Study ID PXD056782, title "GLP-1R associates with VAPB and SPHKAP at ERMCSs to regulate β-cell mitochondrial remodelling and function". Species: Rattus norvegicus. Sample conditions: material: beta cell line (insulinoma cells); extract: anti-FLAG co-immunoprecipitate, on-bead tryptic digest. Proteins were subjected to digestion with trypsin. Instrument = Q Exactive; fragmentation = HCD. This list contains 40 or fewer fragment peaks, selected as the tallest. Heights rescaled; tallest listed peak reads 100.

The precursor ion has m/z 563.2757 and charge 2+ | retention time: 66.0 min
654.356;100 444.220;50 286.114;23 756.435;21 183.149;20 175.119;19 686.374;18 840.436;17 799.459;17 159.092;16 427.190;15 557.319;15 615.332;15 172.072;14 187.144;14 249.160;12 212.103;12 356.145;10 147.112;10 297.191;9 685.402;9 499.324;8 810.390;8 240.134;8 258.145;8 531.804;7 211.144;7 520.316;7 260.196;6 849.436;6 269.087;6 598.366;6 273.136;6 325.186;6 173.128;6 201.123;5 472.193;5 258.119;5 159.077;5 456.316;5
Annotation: y(1) at 175.119 | y(4) at 444.220 | y(6) at 654.356 | y(7) at 840.436 | b(2) at 172.072 | b(3) at 286.114 | b(4) at 472.193 | y(4)-NH3 at 427.190 | b(3)-NH3 at 269.087 | a(3) at 258.119 | internal-PI-CO at 183.149 | internal-PI at 211.144 | imm(W) at 159.092
Leading candidate: NGNWPIPGDR, 99%
Elemental formula: C49H72N16O15
Calculated mass: 1124.5363 Da
Mass error: +0.5 ppm
Matched intensity: 54%
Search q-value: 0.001
Source protein: Renin receptor (Atp6ap2, Q6AXS4)
Position in protein: 33-42
Probable co-eluting peptide: GVTIASGGVLPR (2+), giving b(3) at 258.145 | y(6) at 598.366 | y(7) at 685.402 | y(8) at 756.435